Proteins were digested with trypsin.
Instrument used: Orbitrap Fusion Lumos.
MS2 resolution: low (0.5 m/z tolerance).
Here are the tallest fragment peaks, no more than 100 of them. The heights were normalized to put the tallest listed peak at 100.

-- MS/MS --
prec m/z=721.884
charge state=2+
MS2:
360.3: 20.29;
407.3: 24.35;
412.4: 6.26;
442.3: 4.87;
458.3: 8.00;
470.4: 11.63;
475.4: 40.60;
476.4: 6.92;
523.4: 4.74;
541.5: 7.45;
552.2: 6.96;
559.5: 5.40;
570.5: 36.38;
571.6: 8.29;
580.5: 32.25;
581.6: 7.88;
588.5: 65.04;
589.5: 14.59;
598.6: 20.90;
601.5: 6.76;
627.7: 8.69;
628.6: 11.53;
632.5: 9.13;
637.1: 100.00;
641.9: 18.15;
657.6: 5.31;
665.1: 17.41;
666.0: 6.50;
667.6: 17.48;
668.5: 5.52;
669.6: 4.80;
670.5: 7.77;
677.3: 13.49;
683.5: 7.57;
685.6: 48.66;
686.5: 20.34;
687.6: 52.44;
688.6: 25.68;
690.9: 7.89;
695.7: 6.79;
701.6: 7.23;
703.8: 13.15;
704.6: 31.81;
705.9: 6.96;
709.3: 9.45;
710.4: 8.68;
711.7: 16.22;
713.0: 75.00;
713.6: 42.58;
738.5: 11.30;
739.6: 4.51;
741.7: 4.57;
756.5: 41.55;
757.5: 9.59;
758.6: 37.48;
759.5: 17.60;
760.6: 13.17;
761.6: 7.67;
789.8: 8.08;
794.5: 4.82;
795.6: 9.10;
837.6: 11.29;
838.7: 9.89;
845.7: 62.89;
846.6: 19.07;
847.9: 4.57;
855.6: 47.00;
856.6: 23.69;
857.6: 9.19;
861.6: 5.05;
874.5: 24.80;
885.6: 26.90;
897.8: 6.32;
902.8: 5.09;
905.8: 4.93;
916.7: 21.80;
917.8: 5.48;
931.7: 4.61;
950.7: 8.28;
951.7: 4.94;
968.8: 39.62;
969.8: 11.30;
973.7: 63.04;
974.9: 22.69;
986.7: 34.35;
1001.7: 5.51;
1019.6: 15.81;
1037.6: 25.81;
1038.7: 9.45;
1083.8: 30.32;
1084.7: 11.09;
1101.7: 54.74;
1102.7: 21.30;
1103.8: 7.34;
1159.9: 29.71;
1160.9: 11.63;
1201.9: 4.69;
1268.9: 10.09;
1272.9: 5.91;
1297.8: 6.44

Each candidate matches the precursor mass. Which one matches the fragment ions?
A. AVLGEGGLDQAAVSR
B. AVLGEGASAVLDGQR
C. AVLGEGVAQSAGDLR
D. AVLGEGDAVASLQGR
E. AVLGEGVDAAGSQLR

B; AVLGEGASAVLDGQR.

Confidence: confident
Peak identities:
y3 360.3
y4 475.4
y5 588.5
y6 687.6
y7 758.6
y8 845.7
y9 916.7
y10 973.7
y11 1102.7
y13 1272.9
y13^2+ 637.1
b5 470.4
b7 598.6
b8 685.6
b9 756.5
b10 855.6
b11 968.8
b12 1083.8
b14 1268.9
y6-17 670.5
b8-18 667.6
b9-18 738.5
b10-18 837.6
b11-18 950.7
a8 657.6
y5-18 or a7 570.5
y12^2+ or b7-18 580.5
precursor-18^2+ 713.0
y4 isotope 476.4
y5 isotope 589.5
b8-18 isotope 668.5
b8 isotope 686.5
y6 isotope 688.6
b9-18 isotope 739.6
b9 isotope 757.5
y7 isotope 759.5
y8 isotope 846.6
b10 isotope 856.6
y9 isotope 917.8
b11-18 isotope 951.7
b11 isotope 969.8
y10 isotope 974.9
y11 isotope 1103.8